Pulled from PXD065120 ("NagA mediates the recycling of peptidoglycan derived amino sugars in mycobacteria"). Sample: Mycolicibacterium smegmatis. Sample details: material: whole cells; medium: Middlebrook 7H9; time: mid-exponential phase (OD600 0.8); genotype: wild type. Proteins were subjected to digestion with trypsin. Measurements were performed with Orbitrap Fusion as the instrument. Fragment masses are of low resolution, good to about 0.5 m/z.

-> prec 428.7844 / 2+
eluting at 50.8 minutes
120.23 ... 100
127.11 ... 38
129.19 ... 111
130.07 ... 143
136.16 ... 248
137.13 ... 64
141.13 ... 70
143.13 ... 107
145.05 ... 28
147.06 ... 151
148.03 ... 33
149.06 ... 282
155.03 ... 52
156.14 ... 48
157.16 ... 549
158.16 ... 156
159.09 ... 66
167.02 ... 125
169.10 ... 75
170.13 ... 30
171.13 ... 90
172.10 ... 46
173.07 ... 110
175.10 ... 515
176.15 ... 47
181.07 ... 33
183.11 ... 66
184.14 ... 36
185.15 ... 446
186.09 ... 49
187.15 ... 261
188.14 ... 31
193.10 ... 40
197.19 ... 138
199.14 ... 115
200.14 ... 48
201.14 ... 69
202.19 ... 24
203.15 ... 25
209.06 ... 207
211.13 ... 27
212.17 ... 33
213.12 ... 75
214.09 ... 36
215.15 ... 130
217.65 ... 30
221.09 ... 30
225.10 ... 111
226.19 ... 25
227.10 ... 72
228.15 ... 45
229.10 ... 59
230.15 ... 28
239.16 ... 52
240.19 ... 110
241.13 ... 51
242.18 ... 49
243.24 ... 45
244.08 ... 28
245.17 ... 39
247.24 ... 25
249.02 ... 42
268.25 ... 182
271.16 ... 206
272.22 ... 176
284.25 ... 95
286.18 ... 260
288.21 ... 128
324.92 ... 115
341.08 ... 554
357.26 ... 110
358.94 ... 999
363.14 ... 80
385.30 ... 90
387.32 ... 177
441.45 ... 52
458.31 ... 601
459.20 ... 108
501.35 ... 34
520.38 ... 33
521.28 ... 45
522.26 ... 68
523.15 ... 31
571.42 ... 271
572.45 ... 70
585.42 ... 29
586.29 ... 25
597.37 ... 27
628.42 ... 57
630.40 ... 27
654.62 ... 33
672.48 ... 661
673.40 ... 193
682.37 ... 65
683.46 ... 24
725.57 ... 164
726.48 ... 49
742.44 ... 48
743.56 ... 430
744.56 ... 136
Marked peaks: 672.48: y6; 458.31: y4; 157.16: a2; 175.10: y1; 185.15: b2; 743.56: y7; 571.42: y5; 286.18: b3; 271.16: y2-NH3; 673.40: y6 M+1; 268.25: b3-H2O; 387.32: y3; 744.56: y7 M+1; 288.21: y2; 459.20: y4 M+1; 572.45: y5 M+1
Candidate peptides:
  IATLAVLR (prob. 0.99)
Calculated monoisotopic mass: 855.5542 Da; Share of listed intensity explained: 40%; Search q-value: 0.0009; Protein match: Cytidylate kinase (cmk, A0QYQ0); Residues the ladder does not order: none